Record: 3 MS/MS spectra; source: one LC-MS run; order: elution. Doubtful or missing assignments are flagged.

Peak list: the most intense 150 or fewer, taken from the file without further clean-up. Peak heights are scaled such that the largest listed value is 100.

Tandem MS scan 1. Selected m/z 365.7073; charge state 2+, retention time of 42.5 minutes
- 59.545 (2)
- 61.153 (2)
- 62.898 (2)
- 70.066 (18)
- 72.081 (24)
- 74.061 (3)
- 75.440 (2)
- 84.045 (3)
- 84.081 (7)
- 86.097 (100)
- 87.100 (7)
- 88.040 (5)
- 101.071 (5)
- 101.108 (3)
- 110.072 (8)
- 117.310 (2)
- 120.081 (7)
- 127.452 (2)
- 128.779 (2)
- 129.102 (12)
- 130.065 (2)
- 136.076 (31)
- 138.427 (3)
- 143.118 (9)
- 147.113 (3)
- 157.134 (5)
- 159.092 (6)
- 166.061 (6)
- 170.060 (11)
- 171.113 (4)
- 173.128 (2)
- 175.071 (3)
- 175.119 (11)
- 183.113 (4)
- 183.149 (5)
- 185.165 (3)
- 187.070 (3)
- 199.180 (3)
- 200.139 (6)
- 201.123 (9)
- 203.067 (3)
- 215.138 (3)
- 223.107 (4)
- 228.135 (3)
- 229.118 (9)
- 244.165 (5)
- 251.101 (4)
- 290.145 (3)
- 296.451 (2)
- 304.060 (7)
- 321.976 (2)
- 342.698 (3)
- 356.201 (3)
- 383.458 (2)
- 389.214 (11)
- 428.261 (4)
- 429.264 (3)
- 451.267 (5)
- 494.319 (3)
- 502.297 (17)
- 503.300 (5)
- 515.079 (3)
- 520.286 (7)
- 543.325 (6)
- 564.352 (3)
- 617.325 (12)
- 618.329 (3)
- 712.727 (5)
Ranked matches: no reliable match
Neutral mass: 729.400 Da

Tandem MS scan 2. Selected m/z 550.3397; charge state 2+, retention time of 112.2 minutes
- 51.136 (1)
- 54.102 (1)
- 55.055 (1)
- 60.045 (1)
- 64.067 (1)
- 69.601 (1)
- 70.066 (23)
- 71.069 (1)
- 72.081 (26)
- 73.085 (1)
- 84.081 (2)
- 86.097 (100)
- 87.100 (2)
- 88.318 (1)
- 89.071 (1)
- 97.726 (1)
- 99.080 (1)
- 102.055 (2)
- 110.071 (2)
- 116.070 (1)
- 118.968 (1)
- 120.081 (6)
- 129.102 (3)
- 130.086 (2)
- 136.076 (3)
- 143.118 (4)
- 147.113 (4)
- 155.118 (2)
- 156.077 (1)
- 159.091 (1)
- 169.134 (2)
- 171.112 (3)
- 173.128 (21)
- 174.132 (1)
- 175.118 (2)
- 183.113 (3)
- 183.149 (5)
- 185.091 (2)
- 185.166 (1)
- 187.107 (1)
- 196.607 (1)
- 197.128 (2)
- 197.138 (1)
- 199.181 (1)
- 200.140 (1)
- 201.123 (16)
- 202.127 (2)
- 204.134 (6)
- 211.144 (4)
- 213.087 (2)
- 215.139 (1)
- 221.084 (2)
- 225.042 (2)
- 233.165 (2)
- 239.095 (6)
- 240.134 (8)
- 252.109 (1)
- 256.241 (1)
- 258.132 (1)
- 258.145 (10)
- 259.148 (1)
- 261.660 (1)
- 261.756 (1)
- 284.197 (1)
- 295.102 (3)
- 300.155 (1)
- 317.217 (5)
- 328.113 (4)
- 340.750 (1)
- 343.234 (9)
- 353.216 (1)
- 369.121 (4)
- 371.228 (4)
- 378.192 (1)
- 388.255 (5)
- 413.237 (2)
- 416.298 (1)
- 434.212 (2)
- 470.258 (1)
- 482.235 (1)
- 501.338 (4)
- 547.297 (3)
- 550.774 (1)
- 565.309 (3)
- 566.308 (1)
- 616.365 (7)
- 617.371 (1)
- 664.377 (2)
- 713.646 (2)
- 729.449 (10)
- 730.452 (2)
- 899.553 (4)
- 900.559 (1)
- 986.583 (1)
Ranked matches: no confident match
Neutral mass: 1098.665 Da

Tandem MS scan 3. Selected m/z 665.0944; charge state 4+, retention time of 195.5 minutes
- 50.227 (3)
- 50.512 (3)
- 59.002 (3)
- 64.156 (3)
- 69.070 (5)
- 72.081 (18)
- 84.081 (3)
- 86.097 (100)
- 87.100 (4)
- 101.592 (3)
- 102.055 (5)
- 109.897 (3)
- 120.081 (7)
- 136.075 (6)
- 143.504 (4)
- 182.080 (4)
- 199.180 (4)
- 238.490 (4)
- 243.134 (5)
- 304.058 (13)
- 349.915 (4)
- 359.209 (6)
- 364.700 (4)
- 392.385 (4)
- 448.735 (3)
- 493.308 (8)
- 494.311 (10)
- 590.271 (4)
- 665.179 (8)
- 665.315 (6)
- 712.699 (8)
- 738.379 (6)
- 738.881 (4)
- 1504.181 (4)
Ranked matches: none found
Neutral mass: 2656.348 Da

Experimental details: Organism(s): Cryptococcus neoformans VNI. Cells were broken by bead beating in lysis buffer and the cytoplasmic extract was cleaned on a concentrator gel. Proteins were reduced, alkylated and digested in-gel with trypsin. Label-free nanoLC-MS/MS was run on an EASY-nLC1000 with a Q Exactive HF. Proteins were subjected to digestion with trypsin. Tandem mass spectra were obtained on Q Exactive HF.